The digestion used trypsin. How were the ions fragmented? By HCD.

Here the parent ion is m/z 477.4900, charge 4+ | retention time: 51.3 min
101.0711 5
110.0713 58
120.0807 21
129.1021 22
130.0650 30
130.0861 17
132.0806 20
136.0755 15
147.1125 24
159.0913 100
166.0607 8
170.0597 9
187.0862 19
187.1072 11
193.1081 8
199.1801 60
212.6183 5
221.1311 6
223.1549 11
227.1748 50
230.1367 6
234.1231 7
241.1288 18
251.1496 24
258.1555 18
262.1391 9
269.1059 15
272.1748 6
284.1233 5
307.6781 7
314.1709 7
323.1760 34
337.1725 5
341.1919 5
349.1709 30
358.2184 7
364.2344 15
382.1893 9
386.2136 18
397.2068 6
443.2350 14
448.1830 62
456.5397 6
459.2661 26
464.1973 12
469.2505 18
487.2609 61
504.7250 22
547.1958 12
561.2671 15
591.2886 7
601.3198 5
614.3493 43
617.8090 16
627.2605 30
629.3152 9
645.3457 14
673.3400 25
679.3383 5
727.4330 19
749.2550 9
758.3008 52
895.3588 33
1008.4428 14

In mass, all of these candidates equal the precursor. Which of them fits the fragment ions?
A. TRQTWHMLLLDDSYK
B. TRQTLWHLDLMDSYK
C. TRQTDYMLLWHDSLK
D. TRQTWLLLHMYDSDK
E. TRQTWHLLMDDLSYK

Candidate D, TRQTWLLLHMYDSDK. Number of matched b and y ions: 9 for A, 6 for B, 4 for C, 17 for D and 8 for E.

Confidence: 0.99
Peak annotations:
ion	m/z
Imm-Q	101.0711
Imm-H	110.0713
y1-18	129.1021
y1-17	130.0861
Imm-Y	136.0755
y1	147.1125
Imm-W	159.0913
int LL-28	199.1801
int LH-28	223.1549
int LL	227.1748
b2-17	241.1288
int LH	251.1496
b2	258.1555
y2	262.1391
int HM	269.1059
b5^2	337.1725
y3	349.1709
a3	358.2184
int LLH	364.2344
int LHM	382.1893
b3	386.2136
y7^2	448.1830
a4	459.2661
y4	464.1973
b4-18	469.2505
b4	487.2609
y8^2	504.7250
int HMYD	547.1958
y9^2	561.2671
y10^2	617.8090
y5	627.2605
a5	645.3457
b5	673.3400
y6	758.3008
y7	895.3588
y8	1008.4428